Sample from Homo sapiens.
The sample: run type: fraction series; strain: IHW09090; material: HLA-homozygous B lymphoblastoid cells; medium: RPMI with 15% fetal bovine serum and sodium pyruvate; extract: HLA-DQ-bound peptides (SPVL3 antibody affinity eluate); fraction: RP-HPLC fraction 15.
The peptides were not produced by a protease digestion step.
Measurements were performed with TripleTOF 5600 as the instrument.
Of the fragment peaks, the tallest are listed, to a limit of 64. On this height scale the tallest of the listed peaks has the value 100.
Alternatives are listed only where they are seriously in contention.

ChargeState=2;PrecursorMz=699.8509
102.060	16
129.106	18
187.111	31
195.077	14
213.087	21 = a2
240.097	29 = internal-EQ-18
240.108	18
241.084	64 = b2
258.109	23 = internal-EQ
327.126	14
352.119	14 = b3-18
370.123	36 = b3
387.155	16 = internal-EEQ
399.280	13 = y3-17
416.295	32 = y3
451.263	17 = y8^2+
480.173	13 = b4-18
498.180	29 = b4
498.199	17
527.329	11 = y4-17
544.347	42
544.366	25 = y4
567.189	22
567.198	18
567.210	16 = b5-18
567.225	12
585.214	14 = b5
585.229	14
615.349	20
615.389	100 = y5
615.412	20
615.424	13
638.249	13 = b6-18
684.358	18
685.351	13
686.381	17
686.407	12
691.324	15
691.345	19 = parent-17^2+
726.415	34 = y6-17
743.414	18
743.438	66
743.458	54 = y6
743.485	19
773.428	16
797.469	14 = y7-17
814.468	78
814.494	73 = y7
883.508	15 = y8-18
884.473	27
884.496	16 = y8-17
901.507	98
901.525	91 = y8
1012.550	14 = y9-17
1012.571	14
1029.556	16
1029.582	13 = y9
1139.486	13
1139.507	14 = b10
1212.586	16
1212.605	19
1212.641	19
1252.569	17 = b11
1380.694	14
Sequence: [Gln->pyro-Glu]-QEEQSAQAQRLK - firm
Formula: C57H95N19O22
Mass error: -1.9 ppm
Explained intensity: 52%
From protein: Calcium-binding and coiled-coil domain-containing protein 1 (CALCOCO1, Q9P1Z2)
Location: 307-318
Organism: Homo sapiens
Residues the ladder does not order: Q1-E2